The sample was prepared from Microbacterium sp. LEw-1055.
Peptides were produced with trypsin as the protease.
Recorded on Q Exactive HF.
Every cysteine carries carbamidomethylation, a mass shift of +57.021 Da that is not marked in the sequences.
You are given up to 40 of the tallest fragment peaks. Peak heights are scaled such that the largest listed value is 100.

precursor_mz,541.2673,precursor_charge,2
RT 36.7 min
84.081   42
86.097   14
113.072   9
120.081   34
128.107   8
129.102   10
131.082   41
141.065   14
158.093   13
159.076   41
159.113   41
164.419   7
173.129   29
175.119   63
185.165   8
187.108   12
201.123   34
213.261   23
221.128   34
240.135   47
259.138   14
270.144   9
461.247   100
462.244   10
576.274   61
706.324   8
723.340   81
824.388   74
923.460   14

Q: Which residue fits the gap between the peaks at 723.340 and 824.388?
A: It works out to 101.048, which fits threonine (T) (residue mass 101.048).

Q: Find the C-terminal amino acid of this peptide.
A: Arginine, i.e. R.

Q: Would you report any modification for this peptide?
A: None.

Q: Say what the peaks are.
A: 175.12 y1 +R; 461.25 y4 +NAT; 576.27 y5 +D; 723.34 y6 +F; 824.39 y7 +T; 923.46 y8 +V; 159.08 b2 +AS; 158.09 y1-NH3; 259.14 y2-NH3; 141.07 b2-H2O; 240.14 b3-H2O; 131.08 a2; 159.11 SV-CO internal; 173.13 VT-CO internal; 187.11 SV internal; 201.12 VT internal; 120.08 imm. F

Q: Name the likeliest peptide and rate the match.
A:
#1 ASVTFDNATR - 99%

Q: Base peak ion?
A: The ion y4 gives the peak at m/z 461.247; it corresponds to the last 4 residues (NATR), charge 1+.

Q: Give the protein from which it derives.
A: ABC transporter ATP-binding protein (MTE01_10470, A0A4Y3QJ24, Microbacterium testaceum), residues 2 to 11 (not unique: other genes encoding it, 3).